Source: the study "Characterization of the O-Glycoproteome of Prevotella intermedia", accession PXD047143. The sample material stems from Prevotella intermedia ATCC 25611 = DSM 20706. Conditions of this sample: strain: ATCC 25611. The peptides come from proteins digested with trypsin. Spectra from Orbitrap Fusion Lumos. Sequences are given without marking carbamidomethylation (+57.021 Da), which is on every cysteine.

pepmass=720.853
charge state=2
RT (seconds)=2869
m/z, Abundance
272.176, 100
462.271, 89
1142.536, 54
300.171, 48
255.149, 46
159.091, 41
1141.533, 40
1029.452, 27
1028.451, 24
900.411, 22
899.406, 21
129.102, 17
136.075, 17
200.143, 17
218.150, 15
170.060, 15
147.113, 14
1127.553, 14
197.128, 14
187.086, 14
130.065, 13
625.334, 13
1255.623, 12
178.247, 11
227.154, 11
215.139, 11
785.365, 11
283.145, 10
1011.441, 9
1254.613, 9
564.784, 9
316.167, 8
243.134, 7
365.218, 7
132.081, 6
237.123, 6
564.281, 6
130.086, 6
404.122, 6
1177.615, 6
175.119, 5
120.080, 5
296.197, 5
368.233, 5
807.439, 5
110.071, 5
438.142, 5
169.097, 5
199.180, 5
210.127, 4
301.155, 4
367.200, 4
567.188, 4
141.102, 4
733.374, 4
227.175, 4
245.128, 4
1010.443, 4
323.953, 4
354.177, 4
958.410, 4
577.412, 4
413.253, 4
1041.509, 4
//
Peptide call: WLLENCYPFAK
Confidence: 99%
Elemental formula: C69H97N15O17S | Theoretical neutral mass: 1439.6908 Da | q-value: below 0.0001 | From protein: DUF4468 domain-containing protein (CLI71_09730, A0A2A6ECL0) | Species: Prevotella intermedia | Measured neutral mass: 1439.691 Da | Order not fixed by the main ion series: none
Assigned peaks:
Imm-F: 120.08
y1-H2O: 129.10
y1-NH3: 130.09
Imm-Y: 136.08
y1: 147.11
Imm-W: 159.09
int(LL-CO): 199.18
int(LE-CO): 215.14
y2: 218.15
int(LL): 227.18
int(LE): 243.13
int(PF): 245.13
a2: 272.18
b2: 300.17
int(PFA): 316.17
y3: 365.22
int(ENC): 404.12
b3: 413.25
int(NCY): 438.14
y4: 462.27
int(ENCY): 567.19
y5: 625.33
y6: 785.37
y7: 899.41
y7 M+1: 900.41
y8-H2O: 1010.44
y8: 1028.45
y8 M+1: 1029.45
y9: 1141.53
y9 M+1: 1142.54
y10: 1254.61
y10 M+1: 1255.62